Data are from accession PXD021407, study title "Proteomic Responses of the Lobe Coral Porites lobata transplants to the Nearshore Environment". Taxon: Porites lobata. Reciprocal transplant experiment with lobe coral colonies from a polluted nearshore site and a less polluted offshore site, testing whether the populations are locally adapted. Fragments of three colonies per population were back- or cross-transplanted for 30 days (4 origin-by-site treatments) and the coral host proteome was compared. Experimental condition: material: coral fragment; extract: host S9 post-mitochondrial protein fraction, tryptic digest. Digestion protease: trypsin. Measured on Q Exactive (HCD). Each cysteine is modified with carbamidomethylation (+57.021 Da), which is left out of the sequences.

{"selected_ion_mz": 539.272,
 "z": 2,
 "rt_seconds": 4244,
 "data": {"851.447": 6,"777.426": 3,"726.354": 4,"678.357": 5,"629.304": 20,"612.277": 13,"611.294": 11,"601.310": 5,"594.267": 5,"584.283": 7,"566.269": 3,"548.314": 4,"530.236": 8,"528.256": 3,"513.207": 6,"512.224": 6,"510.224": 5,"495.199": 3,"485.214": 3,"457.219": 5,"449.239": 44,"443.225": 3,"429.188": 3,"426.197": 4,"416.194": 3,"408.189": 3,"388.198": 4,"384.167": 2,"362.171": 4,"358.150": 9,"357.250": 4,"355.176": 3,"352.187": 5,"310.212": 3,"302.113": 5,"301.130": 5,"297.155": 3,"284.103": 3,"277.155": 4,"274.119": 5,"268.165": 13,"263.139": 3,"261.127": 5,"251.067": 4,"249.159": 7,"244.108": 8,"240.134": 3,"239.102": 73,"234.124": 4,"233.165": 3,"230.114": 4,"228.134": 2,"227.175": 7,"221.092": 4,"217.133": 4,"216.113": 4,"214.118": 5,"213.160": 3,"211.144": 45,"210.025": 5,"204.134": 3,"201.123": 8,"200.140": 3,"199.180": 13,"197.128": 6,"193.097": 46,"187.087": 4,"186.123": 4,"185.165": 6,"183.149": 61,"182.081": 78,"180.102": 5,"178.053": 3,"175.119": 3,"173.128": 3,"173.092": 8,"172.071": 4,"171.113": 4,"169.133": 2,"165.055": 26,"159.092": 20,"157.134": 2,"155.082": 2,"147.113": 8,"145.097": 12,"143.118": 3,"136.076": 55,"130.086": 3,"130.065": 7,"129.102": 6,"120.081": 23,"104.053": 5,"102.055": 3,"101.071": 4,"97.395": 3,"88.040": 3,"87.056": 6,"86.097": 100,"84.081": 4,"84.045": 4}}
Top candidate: TAGWNVPIGY [firm]
Formula: C51H72N12O14
Calculated monoisotopic mass: 1076.5291 Da
Intensity explained: 66%
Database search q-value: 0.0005
Specificity: one end was not made by the enzyme
Stretches of unproven order: T1-A2
Peak annotations: imm. L/I at 86.097, imm. N at 87.056, imm. Y at 136.076, IG-CO internal at 143.118, a2 at 145.097, b2-H2O at 155.082, imm. W at 159.092, VP-CO internal at 169.133, IG internal at 171.113, b2 at 173.092, y1 at 182.081, PI-CO internal at 183.149, NV-CO internal at 186.123, VP internal at 197.128, PI internal at 211.144, NV internal at 214.118, GW-CO internal at 216.113, y2-H2O at 221.092, b3 at 230.114, y2 at 239.102, GW internal at 244.108, PIG internal at 268.165, WN internal at 301.130, VPI internal at 310.212, y3 at 352.187, GWN internal at 358.150, a4 at 388.198, b4 at 416.194, AGWN internal at 429.188, y4 at 449.239, GWNV internal at 457.219, b5-H2O at 512.224, b5-NH3 at 513.207, b5 at 530.236, a6 at 601.310, b6-H2O at 611.294, b6-NH3 at 612.277, b6 at 629.304, b7 at 726.354